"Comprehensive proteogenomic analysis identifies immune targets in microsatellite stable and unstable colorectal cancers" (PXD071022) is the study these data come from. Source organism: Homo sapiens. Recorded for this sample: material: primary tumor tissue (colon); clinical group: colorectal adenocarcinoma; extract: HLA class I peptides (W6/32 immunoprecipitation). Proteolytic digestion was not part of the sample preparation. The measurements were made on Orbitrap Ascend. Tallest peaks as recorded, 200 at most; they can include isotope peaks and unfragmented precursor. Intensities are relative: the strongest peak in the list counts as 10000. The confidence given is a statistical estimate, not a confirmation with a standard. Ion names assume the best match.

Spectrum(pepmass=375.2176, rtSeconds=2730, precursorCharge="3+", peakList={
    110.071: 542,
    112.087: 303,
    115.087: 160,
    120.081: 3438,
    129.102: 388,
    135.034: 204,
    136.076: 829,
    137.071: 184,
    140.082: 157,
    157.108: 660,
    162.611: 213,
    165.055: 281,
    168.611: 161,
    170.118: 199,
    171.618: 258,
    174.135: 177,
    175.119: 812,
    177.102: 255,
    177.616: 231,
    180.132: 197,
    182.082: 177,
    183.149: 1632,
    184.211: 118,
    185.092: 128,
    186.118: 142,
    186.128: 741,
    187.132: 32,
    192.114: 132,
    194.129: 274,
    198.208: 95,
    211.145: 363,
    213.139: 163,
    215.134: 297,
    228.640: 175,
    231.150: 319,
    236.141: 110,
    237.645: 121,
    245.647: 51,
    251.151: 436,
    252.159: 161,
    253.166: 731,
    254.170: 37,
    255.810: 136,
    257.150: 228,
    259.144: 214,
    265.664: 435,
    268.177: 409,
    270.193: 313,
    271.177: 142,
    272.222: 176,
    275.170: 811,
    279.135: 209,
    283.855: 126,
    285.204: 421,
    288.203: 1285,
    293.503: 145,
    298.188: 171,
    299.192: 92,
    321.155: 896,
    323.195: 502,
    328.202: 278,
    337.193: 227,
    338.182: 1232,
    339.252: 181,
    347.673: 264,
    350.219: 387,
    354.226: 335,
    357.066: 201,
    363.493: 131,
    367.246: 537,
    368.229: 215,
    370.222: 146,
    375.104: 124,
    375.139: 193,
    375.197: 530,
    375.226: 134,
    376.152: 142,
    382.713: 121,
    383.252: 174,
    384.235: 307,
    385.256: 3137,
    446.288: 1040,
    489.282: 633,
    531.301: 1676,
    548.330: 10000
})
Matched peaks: y1 = 182.082; y2 = 338.182; b2 = 285.204; b4²⁺ = 215.134; b6²⁺ = 337.193; y2-NH3 = 321.155; b2-NH3 = 268.177; b3-H2O = 354.226; b3-H2O²⁺ = 177.616; internal PI-CO = 183.149; internal PI = 211.145; internal IR = 270.193; internal PIR = 367.246; immonium R-NH3 = 112.087; immonium F = 120.081; immonium Y = 136.076
Assignment: RKSGFPIRY - very high
PTMs: none
Elemental formula: C52H82N16O12
Theoretical neutral mass: 1122.6298 Da
Precursor mass error: +1.0 ppm
Bond coverage: 5 of 8
Source protein: Unconventional myosin-VIIb (MYO7B, Q6PIF6)
Location: 687-695
Taxon: Homo sapiens
Order taken from the database: R1-K2, S3-G4, F5-P6